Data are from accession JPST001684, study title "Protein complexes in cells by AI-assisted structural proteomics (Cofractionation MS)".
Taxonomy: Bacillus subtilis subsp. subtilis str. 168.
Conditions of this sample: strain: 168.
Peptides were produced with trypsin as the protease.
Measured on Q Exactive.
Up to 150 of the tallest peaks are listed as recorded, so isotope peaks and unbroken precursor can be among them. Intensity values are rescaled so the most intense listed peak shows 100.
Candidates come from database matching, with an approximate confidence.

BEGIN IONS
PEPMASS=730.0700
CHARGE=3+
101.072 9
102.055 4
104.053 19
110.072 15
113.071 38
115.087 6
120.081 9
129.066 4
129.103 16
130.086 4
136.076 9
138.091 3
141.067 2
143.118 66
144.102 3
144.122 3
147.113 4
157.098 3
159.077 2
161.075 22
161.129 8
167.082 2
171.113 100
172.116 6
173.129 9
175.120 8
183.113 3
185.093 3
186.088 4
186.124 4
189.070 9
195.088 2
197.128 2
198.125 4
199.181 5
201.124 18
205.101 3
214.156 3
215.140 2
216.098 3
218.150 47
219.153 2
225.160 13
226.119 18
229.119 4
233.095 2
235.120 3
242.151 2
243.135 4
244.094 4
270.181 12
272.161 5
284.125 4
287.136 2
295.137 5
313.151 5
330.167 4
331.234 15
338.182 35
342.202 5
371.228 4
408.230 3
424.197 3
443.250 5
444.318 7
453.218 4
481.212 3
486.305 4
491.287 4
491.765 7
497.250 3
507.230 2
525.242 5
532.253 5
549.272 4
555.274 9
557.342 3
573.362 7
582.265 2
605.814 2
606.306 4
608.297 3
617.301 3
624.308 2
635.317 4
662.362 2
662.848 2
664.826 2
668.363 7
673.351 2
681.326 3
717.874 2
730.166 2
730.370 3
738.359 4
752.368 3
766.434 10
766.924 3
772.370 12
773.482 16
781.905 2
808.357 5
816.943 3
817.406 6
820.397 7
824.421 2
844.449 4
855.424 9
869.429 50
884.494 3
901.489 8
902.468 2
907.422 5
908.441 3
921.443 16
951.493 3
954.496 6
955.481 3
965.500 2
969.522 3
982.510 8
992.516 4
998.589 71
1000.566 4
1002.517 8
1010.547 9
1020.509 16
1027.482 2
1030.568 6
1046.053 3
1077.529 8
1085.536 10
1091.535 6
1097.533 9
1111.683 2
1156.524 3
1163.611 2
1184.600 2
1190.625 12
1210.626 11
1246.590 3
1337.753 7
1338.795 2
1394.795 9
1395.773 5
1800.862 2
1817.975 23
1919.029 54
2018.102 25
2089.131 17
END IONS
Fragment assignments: none
Ranking: no reliable match
Neutral mass: 2187.188 Da